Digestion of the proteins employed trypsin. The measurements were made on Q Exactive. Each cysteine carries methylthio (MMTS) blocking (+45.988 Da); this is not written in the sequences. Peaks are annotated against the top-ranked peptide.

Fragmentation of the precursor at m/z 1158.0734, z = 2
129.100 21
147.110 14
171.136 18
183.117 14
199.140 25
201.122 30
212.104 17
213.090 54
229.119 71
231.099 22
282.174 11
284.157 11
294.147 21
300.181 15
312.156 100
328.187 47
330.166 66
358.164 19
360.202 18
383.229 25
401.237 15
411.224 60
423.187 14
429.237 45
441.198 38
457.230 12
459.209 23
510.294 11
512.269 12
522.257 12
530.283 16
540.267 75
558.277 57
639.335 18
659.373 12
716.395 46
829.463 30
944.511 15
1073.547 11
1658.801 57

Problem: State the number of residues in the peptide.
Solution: Length: 21 residues.

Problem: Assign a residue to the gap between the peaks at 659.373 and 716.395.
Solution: Subtraction gives 57.022, which matches the residue mass of glycine (G) (57.021).

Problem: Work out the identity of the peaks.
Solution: 201.122 -> internal TV; 212.104 -> internal PN; 213.090 -> b2-18; 229.119 -> internal VE; 231.099 -> b2; 312.156 -> b3-18; 328.187 -> internal VVE; 330.166 -> b3; 358.164 -> internal EDI; 401.237 -> a4; 411.224 -> b4-18; 429.237 -> b4; 530.283 -> a5; 540.267 -> b5-18; 558.277 -> b5; 639.335 -> b6-18; 659.373 -> y6; 716.395 -> y7; 944.511 -> y9; 1073.547 -> y10; 1658.801 -> y15

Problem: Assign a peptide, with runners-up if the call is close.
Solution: ETVVEVPNTSWEDIGGLENVK
Conf.: 99%